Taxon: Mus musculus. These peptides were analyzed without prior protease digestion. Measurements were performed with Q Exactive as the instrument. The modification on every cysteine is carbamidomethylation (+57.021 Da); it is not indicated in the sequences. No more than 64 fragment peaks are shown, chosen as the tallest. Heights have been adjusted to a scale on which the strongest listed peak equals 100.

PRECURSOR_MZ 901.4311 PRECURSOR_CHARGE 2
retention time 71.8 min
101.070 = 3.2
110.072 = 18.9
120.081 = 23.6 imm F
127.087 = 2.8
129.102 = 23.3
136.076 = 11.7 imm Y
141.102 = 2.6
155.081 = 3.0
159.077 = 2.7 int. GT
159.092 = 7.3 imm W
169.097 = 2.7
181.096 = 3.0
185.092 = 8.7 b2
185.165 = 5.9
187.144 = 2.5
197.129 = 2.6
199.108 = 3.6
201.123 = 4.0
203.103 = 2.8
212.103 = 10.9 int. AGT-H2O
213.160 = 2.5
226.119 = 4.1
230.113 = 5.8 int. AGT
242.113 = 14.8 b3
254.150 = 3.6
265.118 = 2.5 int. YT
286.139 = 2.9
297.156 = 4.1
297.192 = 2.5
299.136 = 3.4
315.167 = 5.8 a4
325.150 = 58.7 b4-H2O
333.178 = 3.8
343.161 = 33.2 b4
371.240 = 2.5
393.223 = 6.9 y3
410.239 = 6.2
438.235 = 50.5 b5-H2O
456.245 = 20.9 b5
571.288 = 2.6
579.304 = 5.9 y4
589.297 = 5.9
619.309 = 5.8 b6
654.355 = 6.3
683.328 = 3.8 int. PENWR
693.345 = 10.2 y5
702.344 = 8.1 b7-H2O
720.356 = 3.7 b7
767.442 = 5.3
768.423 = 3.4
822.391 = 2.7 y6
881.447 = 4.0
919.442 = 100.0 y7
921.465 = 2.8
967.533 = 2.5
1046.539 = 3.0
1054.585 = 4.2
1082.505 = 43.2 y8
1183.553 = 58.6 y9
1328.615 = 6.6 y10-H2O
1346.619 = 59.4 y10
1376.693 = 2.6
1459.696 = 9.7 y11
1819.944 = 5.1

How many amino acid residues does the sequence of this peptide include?
15 residues long.

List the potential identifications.
[Acetyl]-AAGTLYTYPENWRAF, probability 99%

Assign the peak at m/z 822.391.
The peak at m/z 822.391 is assigned to y6, which represents the last 6 residues (ENWRAF), charge 1+.

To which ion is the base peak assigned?
Peak m/z 919.442 -> y7: the last 7 residues (PENWRAF), charge 1+.